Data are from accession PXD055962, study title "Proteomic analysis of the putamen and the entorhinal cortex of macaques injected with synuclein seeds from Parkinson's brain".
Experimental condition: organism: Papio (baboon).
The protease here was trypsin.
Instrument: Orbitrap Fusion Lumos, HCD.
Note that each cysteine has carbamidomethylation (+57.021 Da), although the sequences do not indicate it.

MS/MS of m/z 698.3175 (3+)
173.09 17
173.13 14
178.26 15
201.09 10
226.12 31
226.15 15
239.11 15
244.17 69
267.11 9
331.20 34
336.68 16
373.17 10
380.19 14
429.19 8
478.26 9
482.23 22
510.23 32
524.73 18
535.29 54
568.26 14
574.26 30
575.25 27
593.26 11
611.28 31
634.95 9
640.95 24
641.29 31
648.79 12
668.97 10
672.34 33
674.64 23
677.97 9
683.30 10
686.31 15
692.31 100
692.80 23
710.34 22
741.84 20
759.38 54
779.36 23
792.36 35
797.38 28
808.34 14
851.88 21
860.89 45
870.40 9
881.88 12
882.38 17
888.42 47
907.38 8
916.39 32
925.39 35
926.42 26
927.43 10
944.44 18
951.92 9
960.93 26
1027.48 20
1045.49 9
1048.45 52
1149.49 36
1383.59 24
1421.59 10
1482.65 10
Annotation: y2 244.17 | y3 331.20 | y4 478.26 | y5 535.29 | y6 672.34 | y6++ 336.68 | y7 759.38 | y7++ 380.19 | y8 888.42 | y9 1048.45 | y9++ 524.73 | y10 1149.49 | y10++ 575.25 | y11++ 648.79 | y12 1383.59 | y13 1482.65 | y13++ 741.84 | y14++ 792.36 | y15++ 860.89 | y17++ 960.93 | y17+++ 640.95 | y18+++ 674.64 | b2 173.09 | b4 373.17 | b5 510.23 | b6 611.28 | b7 710.34 | b8 797.38 | b9 944.44 | b10 1045.49 | b13 1421.59 | b15++ 808.34 | b16++ 881.88 | b17++ 925.39 | y2-H2O 226.15 | y8-H2O 870.40 | y12-H2O++ 683.30 | y15-H2O++ 851.88 | y17-H2O++ 951.92 | b3-H2O 226.12 | b6-H2O 593.26 | b8-H2O 779.36 | b10-H2O 1027.48 | b17-H2O++ 916.39 | a5 482.23 | int AE 201.09 | int HT 239.11 | int EH 267.11 | int SHGF 429.19 | y17+++ isotope 641.29 | b16++ isotope 882.38
Candidates:
  ATAEHTVSFTCESHGFSPK | 99%
PTMs: only the fixed ones
Molecular formula: C90H133N25O31S
Backbone bonds with an ion: 16 of 18
Precursor neutral mass: 2091.931 Da
Order not shown by the fragments: A3-E4, P18-K19